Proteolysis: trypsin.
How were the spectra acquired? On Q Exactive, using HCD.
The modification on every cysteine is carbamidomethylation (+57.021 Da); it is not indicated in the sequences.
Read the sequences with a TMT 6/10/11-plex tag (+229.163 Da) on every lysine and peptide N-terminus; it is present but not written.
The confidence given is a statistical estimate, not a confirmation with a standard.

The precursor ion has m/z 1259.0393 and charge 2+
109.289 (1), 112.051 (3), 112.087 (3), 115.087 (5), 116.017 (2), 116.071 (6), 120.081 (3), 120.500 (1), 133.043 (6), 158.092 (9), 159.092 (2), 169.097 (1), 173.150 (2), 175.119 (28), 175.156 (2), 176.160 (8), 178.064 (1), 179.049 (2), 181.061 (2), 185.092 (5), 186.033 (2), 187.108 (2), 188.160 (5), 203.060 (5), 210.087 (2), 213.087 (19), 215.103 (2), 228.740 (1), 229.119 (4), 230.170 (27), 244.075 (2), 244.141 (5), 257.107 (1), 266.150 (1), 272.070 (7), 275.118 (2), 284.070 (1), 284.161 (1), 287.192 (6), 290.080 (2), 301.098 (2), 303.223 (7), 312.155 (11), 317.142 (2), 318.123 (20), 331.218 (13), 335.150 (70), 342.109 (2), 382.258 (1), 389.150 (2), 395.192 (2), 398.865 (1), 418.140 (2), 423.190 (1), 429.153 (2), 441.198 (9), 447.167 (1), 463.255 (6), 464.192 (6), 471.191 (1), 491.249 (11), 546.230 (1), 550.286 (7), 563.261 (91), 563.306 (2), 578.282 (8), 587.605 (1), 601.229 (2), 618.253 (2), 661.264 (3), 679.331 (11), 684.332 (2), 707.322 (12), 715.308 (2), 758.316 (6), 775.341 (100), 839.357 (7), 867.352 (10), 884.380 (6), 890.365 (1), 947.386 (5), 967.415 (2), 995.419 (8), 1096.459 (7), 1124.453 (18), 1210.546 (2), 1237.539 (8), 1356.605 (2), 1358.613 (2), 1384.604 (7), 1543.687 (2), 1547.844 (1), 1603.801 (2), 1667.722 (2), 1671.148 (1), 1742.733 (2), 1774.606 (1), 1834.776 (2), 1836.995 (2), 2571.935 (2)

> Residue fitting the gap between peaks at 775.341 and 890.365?
The peaks are 115.024 apart, matching aspartate (D) with residue mass 115.027.

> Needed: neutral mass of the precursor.
Neutral mass: 2516.064 Da; formula: (m/z − 1.00728) × 2.

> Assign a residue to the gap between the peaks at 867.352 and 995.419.
The separation is 128.067, consistent with glutamine (Q) at residue mass 128.059.

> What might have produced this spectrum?
TCSECQELFWGDPDVECR
Conf.: 99%
Also possible: none close

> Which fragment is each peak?
775.34 = y6 | 563.26 = y4 | 335.15 = y2 | 175.12 = y1 | 230.17 = tag ion | 318.12 = y2-NH3 | 213.09 = internal DP | 1124.45 = b7 | 331.22 = b1 | 707.32 = b4 | 679.33 = a4 | 491.25 = b2 | 312.16 = internal PDV | 867.35 = b5 | 158.09 = y1-NH3 | 441.20 = internal PDVE | 995.42 = b6 | 1237.54 = b8 | 578.28 = b3 | 839.36 = a5 | 1384.60 = b9 | 303.22 = a1 | 1096.46 = a7 | 272.07 = internal EC-H2O | 550.29 = a3 | 758.32 = y6-NH3 | 463.26 = a2 | 464.19 = y3 | 133.04 = immonium C(cam) | 185.09 = internal DP-CO | 947.39 = y8 | 229.12 = internal VE | 661.26 = y5-NH3 | 112.09 = immonium R-NH3 | 120.08 = immonium F | 159.09 = immonium W | 1742.73 = b12 | 187.11 = internal DV-CO | 389.15 = internal VEC | 967.42 = a6 | 601.23 = internal PDVEC | 290.08 = internal EC | 1356.61 = a9 | 215.10 = internal DV | 418.14 = internal ECQ | 317.14 = y2-H2O | 447.17 = y3-NH3 | 546.23 = y4-NH3 | 890.37 = y7

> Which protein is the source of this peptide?
Laminin subunit beta-1 (Lamb1, P02469), residues 1113 to 1130.

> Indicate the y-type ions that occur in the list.
y1, y2, y3, y4, y6, y7 and y8.